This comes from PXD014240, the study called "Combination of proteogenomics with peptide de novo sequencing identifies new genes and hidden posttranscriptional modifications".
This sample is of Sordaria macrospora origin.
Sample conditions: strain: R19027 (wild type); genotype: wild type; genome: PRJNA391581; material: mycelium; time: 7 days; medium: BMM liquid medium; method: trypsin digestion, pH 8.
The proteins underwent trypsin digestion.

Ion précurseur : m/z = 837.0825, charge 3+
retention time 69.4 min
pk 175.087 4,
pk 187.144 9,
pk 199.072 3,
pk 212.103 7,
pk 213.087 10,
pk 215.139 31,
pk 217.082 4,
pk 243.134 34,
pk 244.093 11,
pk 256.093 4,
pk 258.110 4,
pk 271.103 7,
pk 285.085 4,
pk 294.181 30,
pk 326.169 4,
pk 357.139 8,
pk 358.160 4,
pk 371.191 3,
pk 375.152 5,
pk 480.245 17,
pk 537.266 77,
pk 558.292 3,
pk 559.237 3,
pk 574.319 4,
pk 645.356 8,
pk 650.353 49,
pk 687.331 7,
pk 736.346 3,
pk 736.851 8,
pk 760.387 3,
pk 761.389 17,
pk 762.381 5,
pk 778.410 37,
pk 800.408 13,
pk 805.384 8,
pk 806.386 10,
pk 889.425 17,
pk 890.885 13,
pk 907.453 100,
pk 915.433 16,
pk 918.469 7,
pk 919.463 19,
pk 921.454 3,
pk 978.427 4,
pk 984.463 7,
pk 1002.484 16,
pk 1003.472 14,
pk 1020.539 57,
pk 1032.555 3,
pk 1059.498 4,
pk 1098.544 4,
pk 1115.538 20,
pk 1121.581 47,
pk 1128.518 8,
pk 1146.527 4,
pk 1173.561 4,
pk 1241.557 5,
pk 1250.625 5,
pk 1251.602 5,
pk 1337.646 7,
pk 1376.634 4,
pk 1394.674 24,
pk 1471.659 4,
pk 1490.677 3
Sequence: IEDNSKIN[Deamidated]SIGSETLEQIGGEFK
Match probability: 0.99
Runners-up: nothing close
Modified residues: deamidation on N8
Formula: C107H173N27O42
Calculated monoisotopic mass: 2508.2231 Da
Precursor error: +1.0 ppm
Explained intensity: 79%
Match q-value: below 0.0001
Source protein: Uncharacterized protein (SMACR_05542, A0A8S9A1P9)
Residues: 77-99
Taxon: Sordaria macrospora
Peaks accounted for: 294.181 = y2 | 480.245 = y4 | 537.266 = y5 | 650.353 = y6 | 778.410 = y7 | 907.453 = y8 | 1020.539 = y9 | 1121.581 = y10 | 1250.625 = y11 | 1337.646 = y12 | 1394.674 = y13 | 243.134 = b2 | 358.160 = b3 | 559.237 = b5 | 687.331 = b6 | 800.408 = b7 | 915.433 = b8 | 1002.484 = b9 | 1115.538 = b10 | 558.292 = b10++ | 760.387 = y7-H2O | 761.389 = y7-NH3 | 889.425 = y8-H2O | 984.463 = b9-H2O | 1098.544 = b10-NH3 | 736.346 = b14-H2O++ | 736.851 = b14-NH3++ | 921.454 = b17-H2O++ | 1173.561 = b22-NH3++ | 215.139 = a2 | 199.072 = internal SE-H2O | 217.082 = internal SE | 244.093 = internal GGE | 258.110 = internal EQ | 371.191 = internal LEQ | 375.152 = internal GSET